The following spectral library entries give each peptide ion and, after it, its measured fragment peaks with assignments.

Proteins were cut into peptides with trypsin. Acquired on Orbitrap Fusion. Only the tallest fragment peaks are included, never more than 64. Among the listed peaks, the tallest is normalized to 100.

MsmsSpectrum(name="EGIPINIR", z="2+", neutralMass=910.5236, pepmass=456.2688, Mz=[120.081, 129.102, 136.075, 144.102, 159.076, 169.060, 173.429, 175.119, 183.149, 187.071, 200.139, 211.144, 254.150, 272.161, 282.144, 288.203, 300.155, 306.695, 325.187, 385.220, 402.246, 438.269, 515.329, 595.356, 612.381, 671.417, 782.486], i=[2, 1, 1, 2, 1, 8, 4, 4, 11, 21, 1, 4, 9, 2, 1, 3, 3, 70, 4, 2, 19, 1, 14, 3, 100, 2, 1], annotation=["", "", "", "", "a2", "b2-H2O", "", "y1", "internal-IP-CO", "b2", "", "internal-IP", "", "a3", "b3-H2O", "y2", "b3", "y5^2+", "internal-PIN", "y3-NH3", "y3", "internal-IPIN", "y4", "y5-NH3", "y5", "", "y7"])
Assignment confidence: high

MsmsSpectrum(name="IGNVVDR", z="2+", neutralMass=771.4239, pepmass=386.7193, Mz=[86.096, 87.055, 110.071, 112.087, 117.102, 129.102, 130.086, 141.102, 143.118, 147.113, 157.109, 158.092, 169.097, 169.133, 171.113, 172.072, 173.426, 175.119, 185.165, 186.124, 197.129, 199.108, 213.160, 214.119, 218.150, 226.119, 228.134, 240.134, 257.161, 271.140, 272.172, 273.120, 284.640, 285.156, 290.146, 325.187, 339.203, 356.229, 370.245, 372.189, 373.219, 377.730, 389.215, 429.738, 430.240, 484.258, 485.255, 488.283, 498.300, 500.353, 501.277, 502.281, 504.279, 569.380, 585.300, 597.369, 600.344, 601.349, 602.326, 615.379, 632.372, 642.321, 659.347, 670.314], i=[100, 6, 2, 2, 2, 8, 2, 2, 21, 3, 2, 5, 2, 4, 26, 4, 4, 50, 2, 8, 2, 3, 3, 4, 3, 2, 4, 3, 3, 6, 7, 4, 5, 14, 8, 3, 2, 4, 2, 4, 14, 6, 38, 5, 7, 4, 3, 19, 3, 2, 5, 6, 2, 2, 5, 2, 3, 7, 35, 2, 2, 16, 96, 4], annotation=["immonium L/I", "immonium N", "", "immonium R-NH3", "", "", "", "", "a2", "", "y1-H2O", "y1-NH3", "", "", "b2", "internal-GN", "", "y1", "", "internal-NV-CO", "", "", "", "internal-NV", "", "", "", "", "a3", "internal-GNV", "", "y2-NH3", "", "b3", "y2", "", "", "", "", "y3-NH3", "", "", "y3", "", "", "", "", "y4", "", "", "", "", "", "", "y5-NH3", "", "", "", "y5", "", "", "y6-NH3", "y6", ""])
Assignment confidence: high